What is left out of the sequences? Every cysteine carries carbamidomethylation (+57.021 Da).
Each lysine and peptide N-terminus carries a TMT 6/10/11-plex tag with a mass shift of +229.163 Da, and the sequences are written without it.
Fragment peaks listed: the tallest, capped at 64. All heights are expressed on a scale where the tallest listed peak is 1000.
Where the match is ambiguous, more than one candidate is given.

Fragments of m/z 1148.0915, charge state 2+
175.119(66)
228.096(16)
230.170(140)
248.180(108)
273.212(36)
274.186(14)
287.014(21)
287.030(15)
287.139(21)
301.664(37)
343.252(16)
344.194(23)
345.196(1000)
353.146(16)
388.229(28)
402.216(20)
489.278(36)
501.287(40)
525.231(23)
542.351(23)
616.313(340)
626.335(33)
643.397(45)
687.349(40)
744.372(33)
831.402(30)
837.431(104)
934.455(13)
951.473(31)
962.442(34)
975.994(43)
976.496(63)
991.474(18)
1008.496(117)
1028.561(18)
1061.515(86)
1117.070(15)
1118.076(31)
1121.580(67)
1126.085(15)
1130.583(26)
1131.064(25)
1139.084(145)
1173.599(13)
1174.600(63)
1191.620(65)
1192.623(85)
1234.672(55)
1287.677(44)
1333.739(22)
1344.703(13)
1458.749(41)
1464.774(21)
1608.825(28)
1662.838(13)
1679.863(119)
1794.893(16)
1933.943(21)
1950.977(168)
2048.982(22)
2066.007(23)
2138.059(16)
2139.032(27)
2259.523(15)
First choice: N[Deamidated]GVDAGSMVLLGNPNHTNVR [0.99]
Elemental formula: C93[13C]4H160N29[15N]O32S; Precursor mass error: +1.9 ppm; Matched intensity: 80%; Cleavages seen: 18 of 19; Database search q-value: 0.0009; Observed mass: 2294.168 Da; Order taken from the database: P14-N15
Matched peaks: [(175.119, "y(1)"), (230.170, "cleaved tag"), (274.186, "y(2)"), (345.196, "b(1)"), (388.229, "y(3)"), (402.216, "b(2)"), (489.278, "y(4)"), (501.287, "b(3)"), (616.313, "b(4)"), (626.335, "y(5)"), (687.349, "b(5)"), (744.372, "b(6)"), (831.402, "b(7)"), (837.431, "y(7)"), (934.455, "y(8)-NH3"), (951.473, "y(8)"), (962.442, "b(8)"), (975.994, "y(19) 2+"), (976.496, "y(19) 2+ iso1"), (991.474, "y(9)-NH3"), (1008.496, "y(9)"), (1061.515, "b(9)"), (1121.580, "y(10)"), (1139.084, "parent-H2O 2+"), (1174.600, "b(10)"), (1234.672, "y(11)"), (1287.677, "b(11)"), (1333.739, "y(12)"), (1344.703, "b(12)"), (1458.749, "b(13)"), (1464.774, "y(13)"), (1608.825, "y(15)"), (1662.838, "y(16)-NH3"), (1679.863, "y(16)"), (1794.893, "y(17)"), (1933.943, "y(19)-NH3"), (1950.977, "y(19)")]

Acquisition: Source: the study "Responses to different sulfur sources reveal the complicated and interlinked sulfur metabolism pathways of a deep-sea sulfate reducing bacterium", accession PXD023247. The specimen is from Oceanidesulfovibrio marinus. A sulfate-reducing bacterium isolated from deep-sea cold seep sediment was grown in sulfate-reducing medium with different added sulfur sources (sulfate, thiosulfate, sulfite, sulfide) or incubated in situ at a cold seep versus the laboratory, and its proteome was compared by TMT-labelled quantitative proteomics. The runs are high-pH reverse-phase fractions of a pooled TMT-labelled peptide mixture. Conditions of this sample: run type: fraction series; strain: CS1; material: cells. Digest: trypsin. Run on Q Exactive Plus, fragmented with HCD.